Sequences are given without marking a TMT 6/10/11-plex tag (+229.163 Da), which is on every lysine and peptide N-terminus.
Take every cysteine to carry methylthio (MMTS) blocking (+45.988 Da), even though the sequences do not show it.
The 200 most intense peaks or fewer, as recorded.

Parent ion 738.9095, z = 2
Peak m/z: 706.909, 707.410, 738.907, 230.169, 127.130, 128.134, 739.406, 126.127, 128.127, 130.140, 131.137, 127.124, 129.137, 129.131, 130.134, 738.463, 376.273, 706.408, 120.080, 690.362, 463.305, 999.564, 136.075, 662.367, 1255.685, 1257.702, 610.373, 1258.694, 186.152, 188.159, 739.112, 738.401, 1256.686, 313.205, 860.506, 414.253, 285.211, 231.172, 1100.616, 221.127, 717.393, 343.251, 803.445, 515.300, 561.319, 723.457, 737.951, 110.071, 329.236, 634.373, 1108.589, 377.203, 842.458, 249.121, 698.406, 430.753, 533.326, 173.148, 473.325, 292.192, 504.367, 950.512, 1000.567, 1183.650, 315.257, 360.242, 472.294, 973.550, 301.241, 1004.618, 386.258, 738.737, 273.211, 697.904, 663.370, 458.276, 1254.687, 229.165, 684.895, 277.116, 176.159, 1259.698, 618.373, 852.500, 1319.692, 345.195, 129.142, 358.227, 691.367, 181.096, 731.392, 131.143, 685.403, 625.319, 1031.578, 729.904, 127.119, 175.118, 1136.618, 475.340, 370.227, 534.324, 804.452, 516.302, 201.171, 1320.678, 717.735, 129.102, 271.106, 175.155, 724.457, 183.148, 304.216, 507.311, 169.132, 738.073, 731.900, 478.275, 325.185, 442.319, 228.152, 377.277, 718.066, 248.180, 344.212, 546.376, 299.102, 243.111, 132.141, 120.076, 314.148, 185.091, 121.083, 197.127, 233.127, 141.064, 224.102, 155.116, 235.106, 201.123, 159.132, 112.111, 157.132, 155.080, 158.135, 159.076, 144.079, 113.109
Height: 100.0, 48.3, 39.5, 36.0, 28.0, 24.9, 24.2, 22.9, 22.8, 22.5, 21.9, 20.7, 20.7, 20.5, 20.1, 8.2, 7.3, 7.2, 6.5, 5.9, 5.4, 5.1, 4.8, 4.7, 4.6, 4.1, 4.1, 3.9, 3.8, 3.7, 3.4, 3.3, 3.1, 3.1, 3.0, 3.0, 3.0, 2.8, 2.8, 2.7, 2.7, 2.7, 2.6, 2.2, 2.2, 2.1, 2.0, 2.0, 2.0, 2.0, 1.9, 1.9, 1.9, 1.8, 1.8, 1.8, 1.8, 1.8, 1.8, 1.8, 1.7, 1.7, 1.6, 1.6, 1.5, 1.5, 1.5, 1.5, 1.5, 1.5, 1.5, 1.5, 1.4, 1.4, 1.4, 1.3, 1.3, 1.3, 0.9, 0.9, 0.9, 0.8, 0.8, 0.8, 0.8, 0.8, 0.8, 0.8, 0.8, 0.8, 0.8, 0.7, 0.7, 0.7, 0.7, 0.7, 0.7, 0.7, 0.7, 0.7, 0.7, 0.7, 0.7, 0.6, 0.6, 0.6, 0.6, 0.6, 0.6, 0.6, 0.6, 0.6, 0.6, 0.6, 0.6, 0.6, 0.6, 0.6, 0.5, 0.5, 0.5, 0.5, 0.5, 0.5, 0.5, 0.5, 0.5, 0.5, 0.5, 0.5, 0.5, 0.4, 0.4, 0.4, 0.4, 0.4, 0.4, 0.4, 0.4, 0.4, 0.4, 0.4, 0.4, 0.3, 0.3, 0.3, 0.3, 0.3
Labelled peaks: 376.273 = y1, 463.305 = y2, 610.373 = y3, 723.457 = y4, 852.500 = y5, 999.564 = y6, 1100.616 = y7, 377.203 = b1, 625.319 = b3, 414.253 = b2-CH4SO, 561.319 = b3-CH4SO, 690.362 = b4-CH4SO, 803.445 = b5-CH4SO, 950.512 = b6-CH4SO, 706.909 = precursor-CH4SO^2+, 729.904 = precursor-H2O^2+, 738.907 = precursor^2+, 120.080 = immonium F, 230.169 = tag ion, 126.127 = tag reporter, 127.119 = tag reporter, 127.124 = tag reporter, 127.130 = tag reporter, 128.127 = tag reporter, 128.134 = tag reporter, 129.131 = tag reporter, 129.137 = tag reporter, 129.142 = tag reporter, 130.134 = tag reporter, 130.140 = tag reporter, 131.137 = tag reporter, 131.143 = tag reporter, 121.083 = immonium F iso1, 132.141 = tag reporter iso1, 231.172 = tag ion iso1, 377.277 = y1 iso1, 691.367 = b4-CH4SO iso1, 707.410 = precursor-CH4SO^2+ iso1, 724.457 = y4 iso1, 739.406 = precursor^2+ iso1, 804.452 = b5-CH4SO iso1, 1000.567 = y6 iso1
First choice: M[Oxidation]TFELFSK (fairly confident, 90%)
Modified residues: oxidation on M1 | Molecular formula: C63[13C]8H111N11[15N]2O18S | Explained intensity: 78% | Bond coverage: 7 of 7 | Organism: Rattus norvegicus | Observed mass: 1475.804 Da | Order not shown by the fragments: none

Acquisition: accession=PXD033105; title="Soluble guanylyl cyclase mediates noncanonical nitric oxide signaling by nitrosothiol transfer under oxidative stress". The study's record names Mus musculus and Rattus norvegicus. Peptides were generated by digestion with trypsin. Instrument | Q Exactive HF.